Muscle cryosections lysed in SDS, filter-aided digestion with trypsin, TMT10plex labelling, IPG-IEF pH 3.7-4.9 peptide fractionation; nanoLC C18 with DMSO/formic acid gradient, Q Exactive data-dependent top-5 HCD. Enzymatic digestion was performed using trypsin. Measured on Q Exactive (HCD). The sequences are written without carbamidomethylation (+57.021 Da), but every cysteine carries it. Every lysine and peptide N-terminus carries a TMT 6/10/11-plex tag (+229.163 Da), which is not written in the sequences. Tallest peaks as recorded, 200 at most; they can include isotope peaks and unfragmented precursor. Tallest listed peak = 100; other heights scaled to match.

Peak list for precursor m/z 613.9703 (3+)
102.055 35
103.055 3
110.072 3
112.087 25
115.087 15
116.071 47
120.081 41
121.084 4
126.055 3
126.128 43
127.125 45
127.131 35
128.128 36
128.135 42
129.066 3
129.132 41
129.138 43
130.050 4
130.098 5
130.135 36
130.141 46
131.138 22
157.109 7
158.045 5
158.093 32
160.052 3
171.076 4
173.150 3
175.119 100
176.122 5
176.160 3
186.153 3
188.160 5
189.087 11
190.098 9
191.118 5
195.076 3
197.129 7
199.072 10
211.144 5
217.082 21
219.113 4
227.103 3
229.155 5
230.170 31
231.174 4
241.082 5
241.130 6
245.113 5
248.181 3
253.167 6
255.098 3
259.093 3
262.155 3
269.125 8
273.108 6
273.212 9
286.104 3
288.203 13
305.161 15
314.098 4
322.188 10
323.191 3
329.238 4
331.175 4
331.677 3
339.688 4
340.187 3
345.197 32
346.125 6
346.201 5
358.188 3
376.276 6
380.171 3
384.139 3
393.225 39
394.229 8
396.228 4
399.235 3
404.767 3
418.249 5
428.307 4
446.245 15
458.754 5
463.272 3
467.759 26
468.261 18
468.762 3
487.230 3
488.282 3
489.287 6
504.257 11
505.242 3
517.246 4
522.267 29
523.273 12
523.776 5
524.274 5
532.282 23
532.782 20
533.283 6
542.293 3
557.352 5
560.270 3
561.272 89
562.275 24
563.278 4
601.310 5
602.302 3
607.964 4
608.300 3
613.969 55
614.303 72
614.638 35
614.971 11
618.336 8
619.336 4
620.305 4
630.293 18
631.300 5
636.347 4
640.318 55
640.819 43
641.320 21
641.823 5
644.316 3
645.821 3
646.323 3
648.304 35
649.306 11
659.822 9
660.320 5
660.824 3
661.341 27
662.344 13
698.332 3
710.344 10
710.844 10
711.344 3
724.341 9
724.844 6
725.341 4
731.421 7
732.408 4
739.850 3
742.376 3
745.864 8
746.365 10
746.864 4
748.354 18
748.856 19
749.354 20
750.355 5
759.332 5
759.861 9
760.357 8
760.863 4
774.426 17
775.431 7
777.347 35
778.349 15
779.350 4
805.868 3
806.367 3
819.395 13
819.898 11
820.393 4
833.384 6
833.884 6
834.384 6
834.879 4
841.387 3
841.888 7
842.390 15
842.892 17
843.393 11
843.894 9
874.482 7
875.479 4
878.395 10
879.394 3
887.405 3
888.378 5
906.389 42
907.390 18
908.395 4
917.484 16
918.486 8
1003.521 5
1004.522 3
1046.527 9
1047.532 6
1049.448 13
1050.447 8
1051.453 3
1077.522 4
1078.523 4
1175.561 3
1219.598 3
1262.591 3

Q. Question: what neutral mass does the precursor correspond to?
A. The m/z less the proton mass (1.00728), all multiplied by 3, is 1838.889 Da.

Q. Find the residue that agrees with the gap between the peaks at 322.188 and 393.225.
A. A residue mass of 71.037, that of alanine (A), matches the observed gap of 71.037.

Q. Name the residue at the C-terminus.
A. Residue: arginine (R).

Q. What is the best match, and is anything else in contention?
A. DTDSEEE[+14.0157]IREAFR, probable

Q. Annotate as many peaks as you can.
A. 102.055 = immonium E | 112.087 = immonium R-NH3 | 120.081 = immonium F | 121.084 = immonium F M+1 | 126.128 = reporter ion | 127.125 = reporter ion | 127.131 = reporter ion | 128.128 = reporter ion | 128.135 = reporter ion | 129.132 = reporter ion | 129.138 = reporter ion | 130.135 = reporter ion | 130.141 = reporter ion | 131.138 = reporter ion | 157.109 = y1-H2O | 158.093 = y1-NH3 | 175.119 = y1 | 176.122 = y1 M+1 | 189.087 = internal-TD-CO | 191.118 = internal-AF-CO | 199.072 = internal-TD-H2O | 217.082 = internal-TD | 219.113 = internal-AF | 230.170 = tag ion | 231.174 = tag ion M+1 | 241.082 = internal-EE-H2O | 245.113 = internal-EE[+14.0157]-CO | 255.098 = internal-EE[+14.0157]-H2O | 259.093 = internal-EE | 273.108 = internal-EE[+14.0157] | 305.161 = y2-NH3 | 322.188 = y2 | 323.191 = y2 M+1 | 331.175 = y5-NH3^2 | 331.677 = y5-NH3^2 M+1 | 339.688 = y5^2 | 340.187 = y5^2 M+1 | 345.197 = b1 | 346.125 = internal-SEE | 346.201 = b1 M+1 | 393.225 = y3 | 394.229 = y3 M+1 | 396.228 = y6^2 | 399.235 = internal-IRE | 418.249 = a2 | 446.245 = b2 | 458.754 = y7-H2O^2 | 467.759 = y7^2 | 468.261 = y7^2 M+1 | 468.762 = y7^2 M+2 | 504.257 = y4-H2O | 505.242 = y4-NH3 | 522.267 = y4 | 523.273 = y4 M+1 | 524.274 = y4 M+2 | 532.282 = y8^2 | 532.782 = y8^2 M+1 | 533.283 = y8^2 M+2 | 542.293 = internal-EE[+14.0157]IR | 561.272 = b3 | 562.275 = b3 M+1 | 563.278 = b3 M+2 | 607.964 = parent-H2O^3 | 608.300 = parent-H2O^3 M+1 | 613.969 = parent^3 | 614.303 = parent^3 M+1 | 614.638 = parent^3 M+2 | 614.971 = parent^3 M+3 | 620.305 = a4 | 630.293 = b4-H2O | 631.300 = b4-H2O M+1 | 640.318 = y10^2 | 640.819 = y10^2 M+1 | 641.320 = y10^2 M+2 | 641.823 = y10^2 M+3 | 648.304 = b4 | 649.306 = b4 M+1 | 659.822 = b9^2 | 660.320 = b9^2 M+1 | 660.824 = b9^2 M+2 | 661.341 = y5-NH3 | 662.344 = y5-NH3 M+1 | 724.341 = b10^2 | 724.844 = b10^2 M+1 | 725.341 = b10^2 M+2 | 748.354 = y12^2 | 748.856 = y12^2 M+1 | 749.354 = a5 | 750.355 = a5 M+1 | 759.332 = b5-H2O | 759.861 = b11^2 | 760.357 = b11^2 M+1 | 760.863 = b11^2 M+2 | 774.426 = y6-NH3 | 775.431 = y6-NH3 M+1 | 777.347 = b5 | 778.349 = b5 M+1 | 779.350 = b5 M+2 | 878.395 = a6 | 879.394 = a6 M+1 | 888.378 = b6-H2O | 906.389 = b6 | 907.390 = b6 M+1 | 908.395 = b6 M+2 | 917.484 = y7-NH3 | 918.486 = y7-NH3 M+1 | 1046.527 = y8-NH3 | 1047.532 = y8-NH3 M+1 | 1049.448 = b7 | 1050.447 = b7 M+1 | 1051.453 = b7 M+2 | 1175.561 = y9-NH3 | 1262.591 = y10-NH3

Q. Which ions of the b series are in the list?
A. b1, b2, b3, b4, b5, b6, b7, b9, b10 and b11.

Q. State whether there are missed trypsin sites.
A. Total missed: 1 (after R9).

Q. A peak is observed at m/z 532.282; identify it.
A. The peak at m/z 532.282 is assigned to y8^2, which represents the last 8 residues (EEIREAFR), charge 2+.

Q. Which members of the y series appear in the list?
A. y1, y2, y3, y4, y5, y6, y7, y8, y10 and y12.